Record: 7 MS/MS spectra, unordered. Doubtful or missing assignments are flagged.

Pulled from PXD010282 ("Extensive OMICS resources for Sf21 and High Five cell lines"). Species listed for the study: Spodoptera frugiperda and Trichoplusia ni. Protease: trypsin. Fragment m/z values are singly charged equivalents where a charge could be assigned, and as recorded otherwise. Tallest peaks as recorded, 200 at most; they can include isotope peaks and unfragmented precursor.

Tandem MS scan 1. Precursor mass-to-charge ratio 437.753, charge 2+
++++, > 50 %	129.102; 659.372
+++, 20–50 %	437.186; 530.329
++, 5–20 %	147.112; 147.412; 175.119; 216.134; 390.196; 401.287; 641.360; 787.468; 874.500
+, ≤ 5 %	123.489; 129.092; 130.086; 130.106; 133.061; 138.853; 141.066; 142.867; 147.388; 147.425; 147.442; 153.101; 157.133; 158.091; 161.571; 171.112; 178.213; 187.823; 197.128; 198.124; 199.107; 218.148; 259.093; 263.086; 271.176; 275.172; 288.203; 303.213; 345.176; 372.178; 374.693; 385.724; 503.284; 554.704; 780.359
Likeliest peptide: SKEELLR (0.99)
Modifications: none
Molecular formula: C37H67N11O13
Protein match: D-3-phosphoglycerate dehydrogenase (LOC113496177, A0A7E5VS83)
Taxon: Trichoplusia ni
Precursor neutral mass: 873.491 Da
Residues the ladder does not order: none
Peak annotations:
y1	175.119
y2	288.203
y3	401.287
y4	530.329
y5	659.372
y6	787.468
b2	216.134
b3	345.176
y1-17	158.091
y2-17	271.176
y5-18	641.360
y6-17^2	385.724
b2-18	198.124
b2-17	199.107
precursor	874.500
int(EE)	259.093
int(EEL)	372.178

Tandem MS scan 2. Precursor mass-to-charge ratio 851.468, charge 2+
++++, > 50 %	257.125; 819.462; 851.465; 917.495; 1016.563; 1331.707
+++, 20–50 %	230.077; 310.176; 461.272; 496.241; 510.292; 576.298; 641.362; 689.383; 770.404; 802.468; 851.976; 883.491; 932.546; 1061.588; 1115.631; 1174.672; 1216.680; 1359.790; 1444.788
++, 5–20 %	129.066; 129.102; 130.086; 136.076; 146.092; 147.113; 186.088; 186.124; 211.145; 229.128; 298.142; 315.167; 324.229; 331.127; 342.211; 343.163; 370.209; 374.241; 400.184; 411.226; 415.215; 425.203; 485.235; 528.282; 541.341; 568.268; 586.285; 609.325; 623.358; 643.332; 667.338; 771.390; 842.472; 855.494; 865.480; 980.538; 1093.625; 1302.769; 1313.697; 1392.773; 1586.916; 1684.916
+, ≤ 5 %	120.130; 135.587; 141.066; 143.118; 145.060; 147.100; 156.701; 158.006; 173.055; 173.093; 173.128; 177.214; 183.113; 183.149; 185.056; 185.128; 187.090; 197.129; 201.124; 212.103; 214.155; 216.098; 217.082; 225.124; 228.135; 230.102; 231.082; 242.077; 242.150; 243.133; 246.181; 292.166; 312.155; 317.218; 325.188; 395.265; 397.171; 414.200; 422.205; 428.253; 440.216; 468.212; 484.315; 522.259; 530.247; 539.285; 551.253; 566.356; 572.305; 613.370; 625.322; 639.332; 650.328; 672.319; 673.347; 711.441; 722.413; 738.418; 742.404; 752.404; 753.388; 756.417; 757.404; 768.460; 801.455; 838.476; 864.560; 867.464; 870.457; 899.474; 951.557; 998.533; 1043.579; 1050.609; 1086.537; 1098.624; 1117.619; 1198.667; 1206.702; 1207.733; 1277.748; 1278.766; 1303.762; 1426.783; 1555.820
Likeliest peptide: AGQLDTVVDLLDSGAVK with an M+1 precursor (0.90)
Modifications: none
Molecular formula: C73H125N19O27
Precursor neutral mass: 1700.921 Da (M+1 peak)
Residues the ladder does not order: A1-G2
Peak annotations:
y1	147.113
y2	246.181
y3	317.218
y4	374.241
y5	461.272
y6	576.298
y7	689.383
y8	802.468
y9	917.495
y10	1016.563
y11	1115.631
y12	1216.680
y13	1331.707
y14	1444.788
b2	129.066
b3	257.125
b4	370.209
b5	485.235
b6	586.285
y1-18	129.102
y1-17	130.086
y12-18	1198.667
y13-18	1313.697
y14-18	1426.783
y15-17	1555.820
b5-17	468.212
b6-18	568.268
b7-18	667.338
a3	229.128
a4	342.211
int(SG)	145.060
int(TV-28)	173.128
int(TV-18)	183.113
int(GQ)	186.088
int(TV)	201.124
int(QL-28)	214.155
int(SGA)	216.098
int(DT)	217.082
int(GAV)	228.135
int(QL)	242.150
int(SGAV)	315.167
int(DSGA)	331.127
int(GQLD)	414.200
int(GQ) iso1	187.090
Likely also present: DGGLGKLEIPLLADYK/2 at m/z 851.47, with b2 173.055, b3 230.077, y2 310.176, b4 343.163, b5 400.184, y3 425.203, y4 496.241, b6 528.282, y5 609.325, b7 641.362, y6 722.413, b8 770.404, y7 819.462, b9 883.491, y8 932.546, b10 980.538, y9 1061.588, b11 1093.625, y10 1174.672, b13 1277.748, y11 1302.769, y12 1359.790, b14 1392.773, y15 1586.916

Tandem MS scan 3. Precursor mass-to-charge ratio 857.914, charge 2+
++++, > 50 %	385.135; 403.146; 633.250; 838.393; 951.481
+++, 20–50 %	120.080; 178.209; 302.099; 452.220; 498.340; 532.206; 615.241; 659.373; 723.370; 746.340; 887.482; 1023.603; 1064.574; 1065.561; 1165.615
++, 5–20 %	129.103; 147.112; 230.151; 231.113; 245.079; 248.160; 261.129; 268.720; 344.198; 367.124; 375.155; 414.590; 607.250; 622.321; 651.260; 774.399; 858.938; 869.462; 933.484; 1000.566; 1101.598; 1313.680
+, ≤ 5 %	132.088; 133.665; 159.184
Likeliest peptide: (fo)-SEGTFTIIDTGIGM(ox)TK (0.90)
Modifications: formylation on the N-terminus and oxidation on M14
Molecular formula: C73H119N17O28S
Protein match: Heat shock protein 83 (LOC113496266, A0A7E5VSK5)
Taxon: Trichoplusia ni
Precursor neutral mass: 1713.813 Da
Residues the ladder does not order: S1-E2, G11-I12, G13-M14
Peak annotations:
y1	147.112
y2	248.160
y4	452.220
y6	622.321
y7	723.370
y8	838.393
y9	951.481
y10	1064.574
y11	1165.615
b2	245.079
b3	302.099
b4	403.146
b6	651.260
y1-18	129.103
y2-18	230.151
y7-64	659.373
y8-64	774.399
y9-64	887.482
y10-64	1000.566
b4-18	385.135
b5-18	532.206
b6-18	633.250
b7-18	746.340
F immonium	120.080

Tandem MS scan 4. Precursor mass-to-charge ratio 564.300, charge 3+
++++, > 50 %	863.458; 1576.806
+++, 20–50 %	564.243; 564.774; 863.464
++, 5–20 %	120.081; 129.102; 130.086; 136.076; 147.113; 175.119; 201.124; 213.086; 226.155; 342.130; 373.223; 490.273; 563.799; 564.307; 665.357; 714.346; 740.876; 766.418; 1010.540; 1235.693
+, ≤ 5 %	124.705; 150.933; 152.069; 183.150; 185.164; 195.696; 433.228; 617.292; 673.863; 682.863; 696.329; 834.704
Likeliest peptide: IPDEPKFPTGNTFVK with an M+1 precursor (0.99)
Modifications: none
Molecular formula: C79H120N18O23
Protein match: Protein SPT2 homolog (LOC113508581, A0A7E5X4U9)
Taxon: Trichoplusia ni
Precursor neutral mass: 1689.878 Da (M+1 peak)
Residues the ladder does not order: P2-D3, P5-K6, G10-V14
Peak annotations:
y1	147.113
y6	665.357
y7	766.418
y8	863.464
y9	1010.540
y11	1235.693
y12^2	682.863
y14	1576.806
y1-18	129.102
y1-17	130.086
y12-18^2	673.863
b13-17^2	714.346
a2	183.150
int(PD)	213.086
int(PK)	226.155
int(PDE)	342.130
int(PKF)	373.223
F immonium	120.081

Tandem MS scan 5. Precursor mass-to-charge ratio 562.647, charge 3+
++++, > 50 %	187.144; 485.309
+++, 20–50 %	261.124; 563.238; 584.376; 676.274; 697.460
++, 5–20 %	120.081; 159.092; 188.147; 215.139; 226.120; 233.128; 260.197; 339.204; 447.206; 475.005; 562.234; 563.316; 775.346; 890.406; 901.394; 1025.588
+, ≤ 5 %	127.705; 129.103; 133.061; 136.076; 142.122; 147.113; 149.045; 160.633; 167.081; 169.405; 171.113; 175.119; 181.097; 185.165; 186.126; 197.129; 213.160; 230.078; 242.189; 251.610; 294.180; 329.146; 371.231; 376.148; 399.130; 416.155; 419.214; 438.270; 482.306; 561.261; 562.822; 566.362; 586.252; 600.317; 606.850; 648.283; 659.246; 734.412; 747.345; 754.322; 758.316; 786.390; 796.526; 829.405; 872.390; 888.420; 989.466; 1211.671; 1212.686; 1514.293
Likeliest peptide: TLPYWNN(deam)VIVPQIK (0.50); alternatively TLPYWN(deam)NVIVPQIK (0.45)
These differ only in where the modification sits.
Protein match: Phosphoglycerate mutase (LOC113503204, A0A7E5WJC3)
Taxon: Trichoplusia ni
Precursor neutral mass: 1684.919 Da
Peak annotations under the best match:
y1	147.113
y2	260.197
y4	485.309
y5	584.376
y6	697.460
y7	796.526
y9	1025.588
y10	1211.671
b2	215.139
b7	890.406
b8	989.466
y1-18	129.103
y3-17	371.231
b2-18	197.129
b3-18	294.180
b7-18	872.390
a2	187.144
int(VI-28)	185.165
int(VI)	213.160
int(PQ)	226.120
int(NN(deam))	230.078
int(PY-28)	233.128
int(PY)	261.124
int(NN(deam)V)	329.146
int(PQI)	339.204
int(WNN(deam))	416.155
int(IVPQ)	438.270
int(PYWNN(deam))	676.274
Y immonium	136.076
W immonium	159.092
a2 iso1	188.147

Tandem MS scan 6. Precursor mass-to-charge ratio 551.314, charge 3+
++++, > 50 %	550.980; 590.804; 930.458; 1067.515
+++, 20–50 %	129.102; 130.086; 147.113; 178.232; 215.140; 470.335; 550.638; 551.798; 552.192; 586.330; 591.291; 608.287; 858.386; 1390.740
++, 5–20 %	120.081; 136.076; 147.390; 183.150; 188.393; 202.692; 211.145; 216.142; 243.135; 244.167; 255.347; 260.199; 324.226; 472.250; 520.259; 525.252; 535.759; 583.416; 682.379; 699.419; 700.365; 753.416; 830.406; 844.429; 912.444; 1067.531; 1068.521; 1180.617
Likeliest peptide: SLRDLDETHLPLLK with an M+2 precursor (0.99)
Modifications: none
Molecular formula: C73H124N20O23
Protein match: m7GpppX diphosphatase (LOC113505511, A0A7E5WTA2)
Taxon: Trichoplusia ni
Precursor neutral mass: 1650.920 Da (M+2 peak)
Residues the ladder does not order: S1-D4, L5-D6, E7-T8, P11-L12
Peak annotations:
y1	147.113
y2	260.199
y4	470.335
y5	583.416
b4	472.250
b6	700.365
b8	930.458
b9	1067.515
b10	1180.617
b10^2	590.804
b12	1390.740
y1-18	129.102
y1-17	130.086
b8-18	912.444
b9-18^2	525.252
int(LP-28)	183.150
int(LP)	211.145
b9 iso1	1068.521

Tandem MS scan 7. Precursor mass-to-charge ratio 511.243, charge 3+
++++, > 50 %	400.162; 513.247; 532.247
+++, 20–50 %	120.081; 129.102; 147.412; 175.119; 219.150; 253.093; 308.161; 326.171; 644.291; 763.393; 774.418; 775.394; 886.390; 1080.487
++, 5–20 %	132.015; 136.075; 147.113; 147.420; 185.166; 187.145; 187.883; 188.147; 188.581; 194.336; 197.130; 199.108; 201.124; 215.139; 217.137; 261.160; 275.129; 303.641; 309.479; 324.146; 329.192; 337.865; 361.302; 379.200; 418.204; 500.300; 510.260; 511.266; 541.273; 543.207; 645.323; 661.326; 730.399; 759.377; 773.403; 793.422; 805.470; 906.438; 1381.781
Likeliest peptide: DHFIMQNLNQDR with an M+1 precursor (0.99)
Modifications: none
Molecular formula: C64H99N21O21S
Protein match: Uncharacterized protein LOC113501898 isoform X1 (LOC113501898, A0A7E5WFT5)
Taxon: Trichoplusia ni
Precursor neutral mass: 1530.707 Da (M+1 peak)
Residues the ladder does not order: D1-H2, Q10-D11
Peak annotations:
y1	175.119
y3	418.204
y4	532.247
y6	759.377
b2	253.093
b3	400.162
b4	513.247
b5	644.291
b7	886.390
int(FI)	261.160
F immonium	120.081